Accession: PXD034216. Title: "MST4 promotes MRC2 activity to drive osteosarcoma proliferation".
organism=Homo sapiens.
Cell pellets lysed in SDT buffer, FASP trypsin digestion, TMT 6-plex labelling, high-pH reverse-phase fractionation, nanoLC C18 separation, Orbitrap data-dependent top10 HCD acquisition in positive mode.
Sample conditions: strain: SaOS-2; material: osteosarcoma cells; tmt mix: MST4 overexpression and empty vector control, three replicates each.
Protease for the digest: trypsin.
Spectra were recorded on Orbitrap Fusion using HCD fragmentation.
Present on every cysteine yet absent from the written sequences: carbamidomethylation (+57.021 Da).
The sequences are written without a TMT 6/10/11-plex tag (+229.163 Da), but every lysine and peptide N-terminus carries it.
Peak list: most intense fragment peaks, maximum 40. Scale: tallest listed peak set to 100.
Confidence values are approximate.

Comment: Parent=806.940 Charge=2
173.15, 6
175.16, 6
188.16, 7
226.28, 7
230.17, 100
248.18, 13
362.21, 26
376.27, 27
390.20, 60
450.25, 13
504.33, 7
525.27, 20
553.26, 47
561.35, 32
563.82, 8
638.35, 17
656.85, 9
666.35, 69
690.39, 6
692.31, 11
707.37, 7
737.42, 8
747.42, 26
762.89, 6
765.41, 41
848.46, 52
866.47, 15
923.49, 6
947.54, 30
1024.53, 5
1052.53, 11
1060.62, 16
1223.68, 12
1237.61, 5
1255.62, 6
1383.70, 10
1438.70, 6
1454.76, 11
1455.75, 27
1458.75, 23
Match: CYLVTGEGQK (prob. 0.99)
Molecular formula: C65[13C]8H119N15[15N]2O21S
Theoretical neutral mass: 1611.8696 Da
Cleavages seen: 9 of 9
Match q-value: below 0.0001
Taxon: Homo sapiens
Precursor neutral mass: 1611.865 Da
Peak labels:
173.15, 6 = ?
175.16, 6 = ?
188.16, 7 = ?
226.28, 7 = ?
230.17, 100 = tag ion
248.18, 13 = ?
362.21, 26 = a1+
376.27, 27 = y1+
390.20, 60 = b1+
450.25, 13 = ?
504.33, 7 = y2+
525.27, 20 = a2+
553.26, 47 = b2+
561.35, 32 = y3+
563.82, 8 = ?
638.35, 17 = a3+
656.85, 9 = ?
666.35, 69 = b3+
690.39, 6 = y4+
692.31, 11 = ?
707.37, 7 = ?
737.42, 8 = a4+
747.42, 26 = y5+
762.89, 6 = ?
765.41, 41 = b4+
848.46, 52 = y6+
866.47, 15 = b5+
923.49, 6 = b6+
947.54, 30 = y7+
1024.53, 5 = a7+
1052.53, 11 = b7+
1060.62, 16 = y8+
1223.68, 12 = y9+
1237.61, 5 = b9+
1255.62, 6 = ?
1383.70, 10 = ?
1438.70, 6 = ?
1454.76, 11 = ?
1455.75, 27 = ?
1458.75, 23 = ?